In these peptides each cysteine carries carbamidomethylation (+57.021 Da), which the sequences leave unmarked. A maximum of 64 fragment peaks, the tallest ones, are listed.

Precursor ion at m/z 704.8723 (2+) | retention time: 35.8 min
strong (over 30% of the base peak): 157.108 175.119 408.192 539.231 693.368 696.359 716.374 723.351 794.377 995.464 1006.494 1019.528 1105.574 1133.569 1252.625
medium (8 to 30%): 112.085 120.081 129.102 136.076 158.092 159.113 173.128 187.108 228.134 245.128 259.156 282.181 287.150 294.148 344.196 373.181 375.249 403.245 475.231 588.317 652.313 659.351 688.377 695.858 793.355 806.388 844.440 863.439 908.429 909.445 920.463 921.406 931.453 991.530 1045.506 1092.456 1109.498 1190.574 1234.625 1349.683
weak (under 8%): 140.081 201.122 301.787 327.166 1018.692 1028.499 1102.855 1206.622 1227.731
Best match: RFVPSEFGVNTR (confident)
Mods: none
Elemental formula: C63H97N19O18
Error: +2.9 ppm
Protein: NmrA-like domain-containing protein (SMACR_07474, A0A8S8ZJ84)
Residues: 102-113
Neutral mass: 1407.730 Da
Residues the ladder does not order: S5-E6
Explained peaks:
112.085  Imm-R-NH3
120.081  Imm-F
157.108  y1-H2O
158.092  y1-NH3
175.119  y1
287.150  b2-NH3
344.196  int(FVP)
373.181  y3-NH3
375.249  a3
403.245  b3
688.377  a6
693.368  y6
695.858  p-H2O++
696.359  p-NH3++
716.374  b6
863.439  b7
909.445  y8
920.463  b8
991.530  a9
1006.494  y9
1019.528  b9
1105.574  y10
1133.569  b10
1206.622  a11
1234.625  b11
1252.625  y11
Probable co-eluting peptide: VSLNSNAALMNM[+15.9949]K, 2+, precursor 704.85. Ions: b2 187.108, y2 294.148, y3 408.192, y4 539.231, y5 652.313, y6 723.351, y8 908.429, y9 995.464

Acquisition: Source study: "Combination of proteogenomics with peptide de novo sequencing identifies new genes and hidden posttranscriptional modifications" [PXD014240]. Taxon: Sordaria macrospora. Experimental condition: strain: R19027 (wild type); genotype: wild type; genome: PRJNA391581; material: mycelium; time: 7 days; medium: BMM liquid medium; method: trypsin digestion, pH 8. Peptides were generated by digestion with trypsin.